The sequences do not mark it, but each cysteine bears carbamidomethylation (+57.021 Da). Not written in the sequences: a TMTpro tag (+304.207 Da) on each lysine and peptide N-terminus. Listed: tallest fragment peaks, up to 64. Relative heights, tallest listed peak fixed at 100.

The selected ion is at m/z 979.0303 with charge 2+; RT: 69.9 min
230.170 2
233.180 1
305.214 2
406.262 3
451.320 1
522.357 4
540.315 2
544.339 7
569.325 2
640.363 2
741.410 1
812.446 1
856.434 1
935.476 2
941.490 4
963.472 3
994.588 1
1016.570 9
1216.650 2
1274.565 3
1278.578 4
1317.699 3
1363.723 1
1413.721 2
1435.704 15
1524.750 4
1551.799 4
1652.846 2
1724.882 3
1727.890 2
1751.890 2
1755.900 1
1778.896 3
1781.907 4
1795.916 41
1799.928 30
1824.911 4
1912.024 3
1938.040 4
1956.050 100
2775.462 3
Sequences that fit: unidentified
Neutral mass: 1956.046 Da

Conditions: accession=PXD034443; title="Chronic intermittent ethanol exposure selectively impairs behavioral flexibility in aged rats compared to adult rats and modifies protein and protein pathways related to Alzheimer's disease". Source organism: Rattus norvegicus. Digestion protease: trypsin. The spectra were recorded on Q Exactive HF.